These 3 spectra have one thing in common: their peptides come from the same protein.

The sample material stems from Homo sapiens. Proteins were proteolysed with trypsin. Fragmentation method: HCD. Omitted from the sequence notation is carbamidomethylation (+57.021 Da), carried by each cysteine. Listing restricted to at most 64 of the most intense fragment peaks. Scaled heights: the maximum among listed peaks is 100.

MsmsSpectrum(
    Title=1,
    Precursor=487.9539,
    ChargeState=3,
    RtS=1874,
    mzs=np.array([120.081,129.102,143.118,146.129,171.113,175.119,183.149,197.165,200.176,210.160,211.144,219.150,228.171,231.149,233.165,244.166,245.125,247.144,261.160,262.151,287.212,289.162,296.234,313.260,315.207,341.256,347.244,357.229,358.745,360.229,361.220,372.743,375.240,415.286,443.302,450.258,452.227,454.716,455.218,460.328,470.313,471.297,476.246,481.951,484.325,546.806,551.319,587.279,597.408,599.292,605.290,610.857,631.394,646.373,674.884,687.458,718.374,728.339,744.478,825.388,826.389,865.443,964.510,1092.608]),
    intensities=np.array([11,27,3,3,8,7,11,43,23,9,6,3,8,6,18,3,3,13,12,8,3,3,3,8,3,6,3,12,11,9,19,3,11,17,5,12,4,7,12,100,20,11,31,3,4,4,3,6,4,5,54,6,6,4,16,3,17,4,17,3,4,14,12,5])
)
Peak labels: 175.12 is y1 | 262.15 is y2 | 361.22 is y3 | 476.25 is y4 | 605.29 is y5 | 718.37 is y6 | 865.44 is y7 | 964.51 is y8 | 1092.61 is y9 | 546.81 is y9++ | 610.86 is y10++ | 646.37 is y11++ | 674.88 is y12++ | 450.26 is y12+++ | 171.11 is b2 | 597.41 is b6 | 744.48 is b7 | 372.74 is b7++ | 551.32 is b10++ | 245.13 is y2-NH3 | 587.28 is y5-H2O | 143.12 is a2 | 481.95 is p-H2O+++ | 360.23 is int(VFI) | 375.24 is int(KVF) | 120.08 is F immonium
Peptide call: LGAKKVFIEDVSR
Certainty: 99%

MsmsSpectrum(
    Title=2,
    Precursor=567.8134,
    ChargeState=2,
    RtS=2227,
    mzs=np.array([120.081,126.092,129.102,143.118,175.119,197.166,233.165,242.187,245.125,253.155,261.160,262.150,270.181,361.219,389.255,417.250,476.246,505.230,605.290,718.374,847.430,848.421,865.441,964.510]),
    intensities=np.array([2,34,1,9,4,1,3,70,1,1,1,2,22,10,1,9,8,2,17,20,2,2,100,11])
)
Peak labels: 175.12 is y1 | 262.15 is y2 | 361.22 is y3 | 476.25 is y4 | 605.29 is y5 | 718.37 is y6 | 865.44 is y7 | 964.51 is y8 | 270.18 is b2 | 417.25 is b3 | 245.13 is y2-NH3 | 847.43 is y7-H2O | 848.42 is y7-NH3 | 253.16 is b2-NH3 | 143.12 is a1 | 242.19 is a2 | 389.26 is a3 | 233.17 is int(FI-CO) | 261.16 is int(FI) | 505.23 is int(FIED) | 120.08 is F immonium
Peptide call: [Acetyl]-KVFIEDVSR
Certainty: 99%

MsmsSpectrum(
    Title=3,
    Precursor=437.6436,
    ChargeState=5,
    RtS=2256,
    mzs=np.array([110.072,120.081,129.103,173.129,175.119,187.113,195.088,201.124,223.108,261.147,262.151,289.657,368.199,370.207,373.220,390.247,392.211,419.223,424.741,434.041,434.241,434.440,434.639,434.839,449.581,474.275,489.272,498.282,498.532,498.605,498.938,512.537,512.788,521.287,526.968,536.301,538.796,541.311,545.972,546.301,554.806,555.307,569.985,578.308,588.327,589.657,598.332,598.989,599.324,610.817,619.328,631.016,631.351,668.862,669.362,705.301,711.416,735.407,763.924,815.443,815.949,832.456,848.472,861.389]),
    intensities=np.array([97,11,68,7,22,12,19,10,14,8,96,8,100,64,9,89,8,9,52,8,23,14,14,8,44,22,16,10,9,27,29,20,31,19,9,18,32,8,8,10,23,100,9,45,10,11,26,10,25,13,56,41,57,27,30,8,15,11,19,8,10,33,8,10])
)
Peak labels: 175.12 is y1 | 262.15 is y2 | 390.25 is y3 | 521.29 is y4 | 261.15 is y4++ | 578.31 is y5 | 289.66 is y5++ | 554.81 is y9++ | 370.21 is y9+++ | 619.33 is y10++ | 668.86 is y11++ | 631.02 is y16+++ | 195.09 is b2 | 368.20 is b7++ | 848.47 is b8 | 424.74 is b8++ | 474.28 is b9++ | 538.80 is b10++ | 449.58 is b12+++ | 498.61 is b13+++ | 536.30 is b14+++ | 832.46 is b15++ | 555.31 is b15+++ | 598.99 is b16+++ | 373.22 is y3-NH3 | 187.11 is y3-NH3++ | 610.82 is y10-NH3++ | 489.27 is b5-H2O | 434.04 is p-H2O^5 | 434.24 is p-NH3^5 | 110.07 is H immonium | 120.08 is F immonium | 434.44 is p-NH3^5 13C | 434.64 is p-NH3^5 13C2 | 434.84 is p-NH3^5 13C3 | 498.94 is b13+++ 13C | 631.35 is y16+++ 13C | 669.36 is y11++ 13C
Peptide call: HGVGRIDIVENRFIGMKSR
Certainty: 99%

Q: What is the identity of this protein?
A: Argininosuccinate synthase (ASS1, P00966).

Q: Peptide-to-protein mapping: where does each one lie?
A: LGAKKVFIEDVSR (54-66), KVFIEDVSR (58-66), HGVGRIDIVENRFIGMKSR (261-279).

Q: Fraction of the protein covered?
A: 8% of the sequence (32 out of 412 residues).